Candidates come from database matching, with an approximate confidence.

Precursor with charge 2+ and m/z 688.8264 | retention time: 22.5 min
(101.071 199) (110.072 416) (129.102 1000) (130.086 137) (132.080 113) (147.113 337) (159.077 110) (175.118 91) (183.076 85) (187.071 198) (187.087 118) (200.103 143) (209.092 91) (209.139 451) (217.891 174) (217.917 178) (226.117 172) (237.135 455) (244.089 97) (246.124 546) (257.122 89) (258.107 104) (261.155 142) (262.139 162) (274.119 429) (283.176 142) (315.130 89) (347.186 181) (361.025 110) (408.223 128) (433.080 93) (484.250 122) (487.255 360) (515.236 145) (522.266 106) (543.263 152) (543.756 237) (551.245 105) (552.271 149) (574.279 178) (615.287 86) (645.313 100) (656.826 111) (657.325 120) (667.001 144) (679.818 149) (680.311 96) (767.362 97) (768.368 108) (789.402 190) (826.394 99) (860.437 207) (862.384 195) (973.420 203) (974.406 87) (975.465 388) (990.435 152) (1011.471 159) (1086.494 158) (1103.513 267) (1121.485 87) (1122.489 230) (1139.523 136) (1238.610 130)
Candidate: SWQDASKSPQDK
Estimated confidence: 99%
Modifications: none
Calculated mass: 1375.6368 Da
Backbone bonds with an ion: 9 of 11
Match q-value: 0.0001
Protein match: Interferon-induced very large GTPase 1 (Gvin1, Q80SU7)
Residues: 1030-1041
Protein's organism: Mus musculus
Stretches of unproven order: S6-K7, P9-Q10
Interpreted peaks: immonium Q at 101.07, y1-H2O+ at 129.10, y1-NH3+ at 130.09, y1+ at 147.11, a2+ at 246.12, y2+ at 262.14, b2+ at 274.12, QDA internal at 315.13, y4+ at 487.26, y10-H2O++ at 543.26, y10-NH3++ at 543.76, y10++ at 552.27, y5+ at 574.28, y11++ at 645.31, precursor-H2O++ at 679.82, precursor-NH3++ at 680.31, y7+ at 789.40, y8+ at 860.44, y9+ at 975.47, y10-NH3+ at 1086.49, y10+ at 1103.51

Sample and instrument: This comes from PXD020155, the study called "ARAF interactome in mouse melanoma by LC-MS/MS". Sample source (organism): Mus musculus. Conditions of this sample: strain: NRAS-mutated mouse melanoma cells; material: cultured melanoma cells; medium: HAM F-12 with 10% fetal bovine serum; extract: anti-ARAF immunoprecipitation, on-bead tryptic digest. Protease used: trypsin. Acquisition details: instrument Q Exactive HF-X, fragmentation HCD.